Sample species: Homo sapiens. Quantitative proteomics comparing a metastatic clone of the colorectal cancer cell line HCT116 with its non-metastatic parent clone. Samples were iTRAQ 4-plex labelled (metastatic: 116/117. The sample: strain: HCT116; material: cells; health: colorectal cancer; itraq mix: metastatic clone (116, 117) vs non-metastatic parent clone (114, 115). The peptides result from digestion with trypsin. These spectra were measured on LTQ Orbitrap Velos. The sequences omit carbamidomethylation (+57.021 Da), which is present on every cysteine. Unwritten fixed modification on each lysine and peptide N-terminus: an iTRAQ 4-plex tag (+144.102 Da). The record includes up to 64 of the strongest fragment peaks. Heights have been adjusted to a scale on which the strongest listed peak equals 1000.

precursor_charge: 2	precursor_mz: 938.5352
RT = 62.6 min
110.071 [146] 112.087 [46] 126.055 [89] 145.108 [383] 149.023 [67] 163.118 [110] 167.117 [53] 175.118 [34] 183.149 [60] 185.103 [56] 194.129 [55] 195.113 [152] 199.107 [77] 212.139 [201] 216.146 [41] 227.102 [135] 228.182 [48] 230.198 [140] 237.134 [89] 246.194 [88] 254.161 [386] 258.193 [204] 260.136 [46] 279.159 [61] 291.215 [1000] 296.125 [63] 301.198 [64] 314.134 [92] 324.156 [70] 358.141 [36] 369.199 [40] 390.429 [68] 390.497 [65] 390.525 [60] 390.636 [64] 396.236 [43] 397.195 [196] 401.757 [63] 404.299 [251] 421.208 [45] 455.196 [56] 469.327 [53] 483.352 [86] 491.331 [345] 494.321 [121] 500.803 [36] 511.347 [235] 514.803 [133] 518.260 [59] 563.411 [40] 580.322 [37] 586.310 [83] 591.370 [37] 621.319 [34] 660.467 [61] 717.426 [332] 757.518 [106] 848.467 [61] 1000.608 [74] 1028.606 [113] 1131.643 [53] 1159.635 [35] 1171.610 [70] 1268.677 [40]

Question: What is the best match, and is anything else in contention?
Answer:
- LPRPPPPEMPESLK: 0.99

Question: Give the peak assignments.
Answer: y_1 = 291.215; internal PR = 254.161; intact tag = 145.108; y_3 = 491.331; y_5 = 717.426; y_2 = 404.299; b_3 = 511.347; b_1 = 258.193; internal PP = 195.113; a_1 = 230.198; internal PE = 227.102; b_8(2+) = 514.803; b_3-NH3 = 494.321; b_8 = 1028.606; internal PES = 314.134; a_3 = 483.352; y_9(2+) = 586.310; internal PE-CO = 199.107; a_8 = 1000.608; internal PPE = 324.156; y_9 = 1171.610; internal PES-H2O = 296.125; y_6 = 848.467; internal PPPPE = 518.260; internal PPEM = 455.196; a_9 = 1131.643; internal PP-CO = 167.117; Imm-R-NH3 = 112.087; internal PPPE = 421.208; y_10 = 1268.677; b_4-NH3 = 591.370; b_9(2+) = 580.322; internal PEM = 358.141; b_9 = 1159.635

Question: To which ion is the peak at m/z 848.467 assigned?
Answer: The ion at m/z 848.467 is y_6, corresponding to the last 6 residues (MPESLK), charge 1+.

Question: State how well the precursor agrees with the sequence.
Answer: Error +1.4 ppm vs. calculated m/z 938.5339.

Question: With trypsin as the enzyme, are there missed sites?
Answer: No missed sites.

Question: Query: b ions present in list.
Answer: b1, b3, b8 and b9.